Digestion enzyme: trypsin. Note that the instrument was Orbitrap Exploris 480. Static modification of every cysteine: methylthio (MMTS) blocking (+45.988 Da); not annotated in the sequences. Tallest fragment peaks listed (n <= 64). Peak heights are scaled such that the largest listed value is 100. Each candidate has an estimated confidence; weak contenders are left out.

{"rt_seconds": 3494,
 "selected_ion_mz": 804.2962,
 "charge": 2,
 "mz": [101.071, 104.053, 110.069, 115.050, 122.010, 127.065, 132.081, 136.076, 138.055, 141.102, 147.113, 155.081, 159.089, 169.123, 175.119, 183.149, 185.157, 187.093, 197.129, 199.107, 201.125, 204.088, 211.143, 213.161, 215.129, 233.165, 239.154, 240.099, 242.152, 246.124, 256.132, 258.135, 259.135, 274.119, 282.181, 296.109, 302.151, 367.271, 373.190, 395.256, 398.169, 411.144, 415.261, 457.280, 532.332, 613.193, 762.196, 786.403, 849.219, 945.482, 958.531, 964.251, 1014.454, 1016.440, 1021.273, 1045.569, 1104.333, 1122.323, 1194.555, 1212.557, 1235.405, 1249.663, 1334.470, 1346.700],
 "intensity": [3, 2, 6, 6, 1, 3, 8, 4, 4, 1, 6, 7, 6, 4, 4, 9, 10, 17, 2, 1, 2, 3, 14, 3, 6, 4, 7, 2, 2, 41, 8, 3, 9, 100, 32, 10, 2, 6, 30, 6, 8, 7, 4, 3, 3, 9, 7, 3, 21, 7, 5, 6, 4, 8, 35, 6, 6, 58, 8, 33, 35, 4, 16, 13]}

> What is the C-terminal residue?
K (lysine).

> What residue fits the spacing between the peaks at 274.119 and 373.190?
The step is 99.071; valine (V) has residue mass 99.068 and matches it.

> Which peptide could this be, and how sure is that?
SWVITGDSCSDDCK
Conf.: high
Next best: none

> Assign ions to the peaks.
y(1) (147.113); y(2) (296.109); y(3) (411.144); y(5) (613.193); y(6) (762.196); y(7) (849.219); y(8) (964.251); y(9) (1021.273); y(10) (1122.323); y(11) (1235.405); y(12) (1334.470); b(2) (274.119); b(3) (373.190); a(2) (246.124); int VI (213.161)

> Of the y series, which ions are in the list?
y1, y2, y3, y5, y6, y7, y8, y9, y10, y11 and y12.

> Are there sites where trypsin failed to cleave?
It has none.